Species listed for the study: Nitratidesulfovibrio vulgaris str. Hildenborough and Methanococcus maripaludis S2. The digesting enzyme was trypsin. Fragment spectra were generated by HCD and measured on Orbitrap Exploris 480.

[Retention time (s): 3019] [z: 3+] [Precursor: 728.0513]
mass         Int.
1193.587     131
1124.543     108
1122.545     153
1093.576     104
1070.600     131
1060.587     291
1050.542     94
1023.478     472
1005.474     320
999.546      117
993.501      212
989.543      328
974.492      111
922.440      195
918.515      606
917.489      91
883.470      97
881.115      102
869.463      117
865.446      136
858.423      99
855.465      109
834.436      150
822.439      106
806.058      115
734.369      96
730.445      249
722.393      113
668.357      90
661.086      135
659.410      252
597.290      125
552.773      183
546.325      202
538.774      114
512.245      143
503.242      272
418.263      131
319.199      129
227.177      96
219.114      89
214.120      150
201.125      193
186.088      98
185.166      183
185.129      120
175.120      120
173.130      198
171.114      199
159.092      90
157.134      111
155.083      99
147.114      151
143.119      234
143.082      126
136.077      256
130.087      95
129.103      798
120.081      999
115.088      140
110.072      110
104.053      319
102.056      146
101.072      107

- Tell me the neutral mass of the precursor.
  Taking the proton mass 1.00728 off the m/z and then multiplying by 3 gives 2181.132 Da.

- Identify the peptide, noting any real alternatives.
  FAIRDMGMTVAAGMAIQVTAK - near certain, 99%

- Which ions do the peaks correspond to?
  147.114 -> y1, 319.199 -> y3, 418.263 -> y4, 546.325 -> y5, 659.410 -> y6, 730.445 -> y7, 918.515 -> y9, 989.543 -> y10, 1060.587 -> y11, 219.114 -> b2, 734.369 -> b6, 922.440 -> b8, 1023.478 -> b9, 512.245 -> b9^2, 1122.545 -> b10, 1193.587 -> b11, 597.290 -> b11^2, 129.103 -> y1-18, 130.087 -> y1-17, 201.125 -> y2-17, 1005.474 -> b9-18, 503.242 -> b9-18^2, 552.773 -> b10-18^2, 974.492 -> b19-17^2, 115.088 -> internal AA-28, 143.082 -> internal AA, 143.119 -> internal VA-28, 157.134 -> internal AI-28, 171.114 -> internal VA, 185.129 -> internal AI, 101.072 -> Imm-Q, 104.053 -> Imm-M, 120.081 -> Imm-F

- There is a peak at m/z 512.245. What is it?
  m/z 512.245 = b9^2; the first 9 residues (FAIRDMGMT), charge 2+.

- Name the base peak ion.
  The signal at m/z 120.081 is annotated Imm-F: the immonium ion of phenylalanine.

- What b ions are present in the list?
  b2, b6, b8, b9, b10 and b11.

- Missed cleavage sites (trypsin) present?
  1; cleavage was missed after R4.